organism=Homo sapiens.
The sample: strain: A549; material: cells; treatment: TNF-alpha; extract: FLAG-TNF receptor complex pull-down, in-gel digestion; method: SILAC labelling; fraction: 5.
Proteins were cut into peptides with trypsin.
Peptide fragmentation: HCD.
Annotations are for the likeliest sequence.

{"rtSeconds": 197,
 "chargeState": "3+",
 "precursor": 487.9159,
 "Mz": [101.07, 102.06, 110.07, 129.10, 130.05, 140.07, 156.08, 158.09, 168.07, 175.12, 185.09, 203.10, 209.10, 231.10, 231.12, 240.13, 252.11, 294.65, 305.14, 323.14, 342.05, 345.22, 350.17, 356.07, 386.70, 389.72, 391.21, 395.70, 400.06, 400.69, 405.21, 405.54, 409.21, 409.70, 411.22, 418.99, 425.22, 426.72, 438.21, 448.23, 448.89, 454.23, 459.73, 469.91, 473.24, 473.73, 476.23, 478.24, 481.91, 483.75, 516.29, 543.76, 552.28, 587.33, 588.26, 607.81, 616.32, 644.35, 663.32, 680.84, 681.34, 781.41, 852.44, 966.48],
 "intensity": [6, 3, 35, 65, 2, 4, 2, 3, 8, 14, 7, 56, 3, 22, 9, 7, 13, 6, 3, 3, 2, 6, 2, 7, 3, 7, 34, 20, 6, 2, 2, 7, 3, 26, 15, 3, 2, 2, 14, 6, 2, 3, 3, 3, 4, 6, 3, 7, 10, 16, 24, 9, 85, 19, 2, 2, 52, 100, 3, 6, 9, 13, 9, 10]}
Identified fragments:
- 175.12: y1
- 345.22: y3
- 516.29: y5
- 587.33: y6
- 644.35: y7
- 781.41: y8
- 391.21: y8(2+)
- 852.44: y9
- 426.72: y9(2+)
- 966.48: y10
- 483.75: y10(2+)
- 552.28: y11(2+)
- 616.32: y12(2+)
- 411.22: y12(3+)
- 680.84: y13(2+)
- 454.23: y13(3+)
- 231.10: b2
- 409.70: b7(2+)
- 438.21: b8(2+)
- 473.73: b9(2+)
- 158.09: y1-NH3
- 543.76: y11-NH3(2+)
- 607.81: y12-NH3(2+)
- 478.24: b4-H2O
- 663.32: b6-H2O
- 400.69: b7-H2O(2+)
- 203.10: a2
- 481.91: precursor-H2O(3+)
- 209.10: int AH
- 252.11: int HN
- 323.14: int HNA
- 102.06: imm. E
- 110.07: imm. H
- 681.34: y13(2+)+i
ID: TEKHNAHGAGNGLR
ID confidence: firm
Chemical formula: C59H96N24O20
Calculated monoisotopic mass: 1460.7233 Da
Precursor mass error: +1.8 ppm
Share of listed intensity explained: 75%
Cleavages seen: 11 of 13
Protein: Protein phosphatase 1B (PPM1B, O75688)
Protein's organism: Homo sapiens
Measured neutral mass: 1460.726 Da
Stretches of unproven order: G10-N11, G12-L13